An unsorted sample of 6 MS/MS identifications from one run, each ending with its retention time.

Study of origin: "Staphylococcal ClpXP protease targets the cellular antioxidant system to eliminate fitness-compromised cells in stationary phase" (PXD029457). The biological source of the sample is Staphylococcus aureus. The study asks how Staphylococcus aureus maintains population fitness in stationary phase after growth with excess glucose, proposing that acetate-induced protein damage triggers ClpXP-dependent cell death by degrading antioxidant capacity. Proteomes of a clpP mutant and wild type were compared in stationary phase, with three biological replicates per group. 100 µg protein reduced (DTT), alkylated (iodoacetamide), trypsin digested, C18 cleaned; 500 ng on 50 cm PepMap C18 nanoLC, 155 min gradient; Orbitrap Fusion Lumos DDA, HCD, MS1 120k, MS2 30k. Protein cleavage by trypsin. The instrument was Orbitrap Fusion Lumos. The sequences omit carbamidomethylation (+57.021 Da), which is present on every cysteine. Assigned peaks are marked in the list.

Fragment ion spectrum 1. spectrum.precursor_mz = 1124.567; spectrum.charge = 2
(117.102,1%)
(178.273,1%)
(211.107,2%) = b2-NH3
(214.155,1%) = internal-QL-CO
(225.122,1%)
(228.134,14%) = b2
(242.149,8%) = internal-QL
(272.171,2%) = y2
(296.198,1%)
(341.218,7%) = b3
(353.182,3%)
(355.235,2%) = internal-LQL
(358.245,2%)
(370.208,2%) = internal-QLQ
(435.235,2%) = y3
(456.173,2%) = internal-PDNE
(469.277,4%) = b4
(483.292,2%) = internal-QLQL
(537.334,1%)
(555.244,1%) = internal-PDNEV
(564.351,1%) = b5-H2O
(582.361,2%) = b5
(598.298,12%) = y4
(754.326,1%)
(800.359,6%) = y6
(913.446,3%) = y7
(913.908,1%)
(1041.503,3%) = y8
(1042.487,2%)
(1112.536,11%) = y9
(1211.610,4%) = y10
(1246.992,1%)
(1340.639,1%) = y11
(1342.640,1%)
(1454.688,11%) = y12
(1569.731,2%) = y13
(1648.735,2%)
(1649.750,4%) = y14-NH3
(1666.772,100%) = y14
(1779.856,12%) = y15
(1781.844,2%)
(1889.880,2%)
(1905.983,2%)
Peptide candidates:
#1 VQLQLPDNEVAQISDYYPR | 0.99
Recorded at 111.6 min

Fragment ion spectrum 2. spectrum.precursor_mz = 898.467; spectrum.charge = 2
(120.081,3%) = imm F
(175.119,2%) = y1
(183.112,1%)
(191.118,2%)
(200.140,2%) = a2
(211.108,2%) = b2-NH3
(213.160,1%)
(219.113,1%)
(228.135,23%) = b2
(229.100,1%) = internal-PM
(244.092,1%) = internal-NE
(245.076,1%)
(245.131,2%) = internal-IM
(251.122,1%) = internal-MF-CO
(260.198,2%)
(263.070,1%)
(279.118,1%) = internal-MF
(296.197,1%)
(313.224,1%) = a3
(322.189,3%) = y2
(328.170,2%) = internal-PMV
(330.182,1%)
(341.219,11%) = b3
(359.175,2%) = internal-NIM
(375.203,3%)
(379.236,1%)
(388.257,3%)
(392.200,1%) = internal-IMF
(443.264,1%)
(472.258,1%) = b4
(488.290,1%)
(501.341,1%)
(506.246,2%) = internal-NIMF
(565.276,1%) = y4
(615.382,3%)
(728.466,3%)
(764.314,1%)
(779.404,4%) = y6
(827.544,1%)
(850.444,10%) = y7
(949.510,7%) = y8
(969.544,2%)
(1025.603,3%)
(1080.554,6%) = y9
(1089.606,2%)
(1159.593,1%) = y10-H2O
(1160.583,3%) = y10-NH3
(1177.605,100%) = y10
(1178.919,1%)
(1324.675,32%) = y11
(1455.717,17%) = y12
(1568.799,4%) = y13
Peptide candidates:
#1 LNIMFPMVATINEFR | 0.99
Probable co-eluting peptide: AFETEDAIQNGADEIDM(ox)VINIGALK, charge 3, m/z 898.44; its peaks: b2 219.113, y2 260.198, y4 388.257, y5 501.341, y6 615.382, y7 728.466, b7 764.314, y10 1089.606
Recorded at 126.2 min

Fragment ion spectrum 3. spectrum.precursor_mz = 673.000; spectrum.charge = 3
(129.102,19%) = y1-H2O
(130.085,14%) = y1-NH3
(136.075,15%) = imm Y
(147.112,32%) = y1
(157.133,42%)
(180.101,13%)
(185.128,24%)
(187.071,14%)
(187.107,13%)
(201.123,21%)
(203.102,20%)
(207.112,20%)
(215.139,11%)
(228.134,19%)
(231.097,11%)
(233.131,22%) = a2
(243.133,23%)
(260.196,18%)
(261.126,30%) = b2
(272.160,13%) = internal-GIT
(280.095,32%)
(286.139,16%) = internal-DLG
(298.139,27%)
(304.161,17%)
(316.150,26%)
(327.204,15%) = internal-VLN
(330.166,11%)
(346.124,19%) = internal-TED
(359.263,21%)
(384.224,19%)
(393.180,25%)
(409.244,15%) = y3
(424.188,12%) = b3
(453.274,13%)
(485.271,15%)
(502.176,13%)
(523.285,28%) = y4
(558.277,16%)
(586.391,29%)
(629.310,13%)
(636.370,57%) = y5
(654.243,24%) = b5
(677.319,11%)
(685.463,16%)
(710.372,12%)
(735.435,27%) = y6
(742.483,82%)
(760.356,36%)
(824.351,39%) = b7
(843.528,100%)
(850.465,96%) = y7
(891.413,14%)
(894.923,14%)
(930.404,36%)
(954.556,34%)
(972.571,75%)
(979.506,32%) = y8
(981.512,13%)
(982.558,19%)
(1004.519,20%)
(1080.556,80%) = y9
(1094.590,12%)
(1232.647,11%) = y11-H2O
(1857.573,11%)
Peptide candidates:
#1 M(ox)LYDDLGITEDVLNYVK | 0.99
Recorded at 127.2 min

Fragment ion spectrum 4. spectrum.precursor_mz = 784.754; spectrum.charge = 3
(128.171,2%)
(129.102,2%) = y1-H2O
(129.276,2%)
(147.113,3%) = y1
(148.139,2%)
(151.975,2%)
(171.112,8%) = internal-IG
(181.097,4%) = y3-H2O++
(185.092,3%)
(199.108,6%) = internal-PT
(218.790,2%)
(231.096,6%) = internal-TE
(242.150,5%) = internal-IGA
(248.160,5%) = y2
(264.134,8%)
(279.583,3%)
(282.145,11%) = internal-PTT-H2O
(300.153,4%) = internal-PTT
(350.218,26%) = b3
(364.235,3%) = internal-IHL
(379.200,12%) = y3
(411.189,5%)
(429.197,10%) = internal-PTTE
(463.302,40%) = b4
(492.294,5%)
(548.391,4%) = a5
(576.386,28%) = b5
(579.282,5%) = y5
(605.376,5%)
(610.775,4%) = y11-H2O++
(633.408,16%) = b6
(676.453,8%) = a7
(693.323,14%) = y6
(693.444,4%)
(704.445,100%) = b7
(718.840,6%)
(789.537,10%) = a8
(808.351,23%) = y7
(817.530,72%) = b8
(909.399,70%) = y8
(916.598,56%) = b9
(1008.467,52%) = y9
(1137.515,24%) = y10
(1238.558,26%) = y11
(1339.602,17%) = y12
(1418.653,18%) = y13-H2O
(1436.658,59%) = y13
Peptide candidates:
#1 VIHLIGAIVPTTEVTDNAEMTK | 0.99
Recorded at 87.5 min

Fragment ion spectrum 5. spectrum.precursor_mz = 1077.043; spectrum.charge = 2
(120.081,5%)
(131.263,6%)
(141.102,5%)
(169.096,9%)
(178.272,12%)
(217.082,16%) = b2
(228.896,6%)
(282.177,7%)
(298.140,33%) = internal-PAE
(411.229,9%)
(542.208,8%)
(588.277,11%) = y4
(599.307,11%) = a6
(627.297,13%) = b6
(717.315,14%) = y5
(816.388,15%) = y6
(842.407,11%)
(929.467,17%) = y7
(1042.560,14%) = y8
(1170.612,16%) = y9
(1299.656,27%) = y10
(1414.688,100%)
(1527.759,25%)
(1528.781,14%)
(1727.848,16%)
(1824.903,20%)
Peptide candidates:
#1 SELPAEINEQLIVEYYSR | 0.99
Recorded at 117.6 min

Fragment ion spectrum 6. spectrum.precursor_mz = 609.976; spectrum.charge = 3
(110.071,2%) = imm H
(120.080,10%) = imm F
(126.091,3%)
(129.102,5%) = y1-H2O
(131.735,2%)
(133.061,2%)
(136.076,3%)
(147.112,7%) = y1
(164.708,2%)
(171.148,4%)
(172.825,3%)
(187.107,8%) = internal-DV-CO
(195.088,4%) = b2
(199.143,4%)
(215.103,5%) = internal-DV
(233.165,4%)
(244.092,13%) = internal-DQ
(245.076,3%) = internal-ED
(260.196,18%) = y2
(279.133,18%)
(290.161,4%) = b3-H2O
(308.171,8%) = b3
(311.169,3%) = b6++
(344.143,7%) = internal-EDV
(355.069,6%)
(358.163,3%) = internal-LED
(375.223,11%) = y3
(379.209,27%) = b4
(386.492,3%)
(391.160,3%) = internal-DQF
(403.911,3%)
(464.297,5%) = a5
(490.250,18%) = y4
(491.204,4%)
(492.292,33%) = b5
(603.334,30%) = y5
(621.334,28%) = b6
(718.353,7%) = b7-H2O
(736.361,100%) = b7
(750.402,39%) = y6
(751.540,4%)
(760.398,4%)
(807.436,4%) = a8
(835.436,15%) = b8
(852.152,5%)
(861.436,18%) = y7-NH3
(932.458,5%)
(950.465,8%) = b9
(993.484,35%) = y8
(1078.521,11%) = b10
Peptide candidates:
#1 HGIALEDVDQFIDDLK | 0.99
Recorded at 117.3 min